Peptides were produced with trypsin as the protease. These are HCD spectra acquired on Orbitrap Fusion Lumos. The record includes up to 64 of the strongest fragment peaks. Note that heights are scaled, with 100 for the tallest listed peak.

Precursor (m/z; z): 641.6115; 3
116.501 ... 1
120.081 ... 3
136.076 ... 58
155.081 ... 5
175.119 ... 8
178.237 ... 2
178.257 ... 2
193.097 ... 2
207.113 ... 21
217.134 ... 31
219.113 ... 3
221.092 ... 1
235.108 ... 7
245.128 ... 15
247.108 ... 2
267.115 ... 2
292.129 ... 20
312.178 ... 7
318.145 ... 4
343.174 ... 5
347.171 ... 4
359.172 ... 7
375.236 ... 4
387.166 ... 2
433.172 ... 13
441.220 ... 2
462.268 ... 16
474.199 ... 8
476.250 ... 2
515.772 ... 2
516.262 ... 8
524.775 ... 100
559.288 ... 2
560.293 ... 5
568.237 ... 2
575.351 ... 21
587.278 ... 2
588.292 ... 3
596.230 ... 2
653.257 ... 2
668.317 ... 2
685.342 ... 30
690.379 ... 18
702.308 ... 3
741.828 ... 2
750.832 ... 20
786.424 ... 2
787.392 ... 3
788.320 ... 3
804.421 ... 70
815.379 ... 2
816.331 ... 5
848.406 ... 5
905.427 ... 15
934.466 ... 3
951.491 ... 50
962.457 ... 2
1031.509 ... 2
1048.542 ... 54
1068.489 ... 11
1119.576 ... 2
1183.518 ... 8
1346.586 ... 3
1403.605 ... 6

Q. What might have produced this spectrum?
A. AGYMPGYDYGYPFEHR
Chance of being right: 99%

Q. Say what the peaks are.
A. 120.081 F immonium | 136.076 Y immonium | 175.119 y1 | 292.129 b3 | 312.178 y2 | 318.145 int. PGY | 343.174 y5^2 | 433.172 int. PGYD | 441.220 y3 | 588.292 y4 | 653.257 int. PGYDYG | 668.317 y5-17 | 685.342 y5 | 702.308 y11^2 | 741.828 y12-18^2 | 750.832 y12^2 | 848.406 y6 | 905.427 y7 | 1068.489 y8 | 1183.518 y9 | 1346.586 y10 | 1403.605 y11
Probably mixed in: YAPFNDLSSLR (2+), giving 235.108 b2 | 375.236 y3 | 462.268 y4 | 575.351 y5 | 690.379 y6 | 804.421 y7 | 951.491 y8 | 1048.542 y9 | 1119.576 y10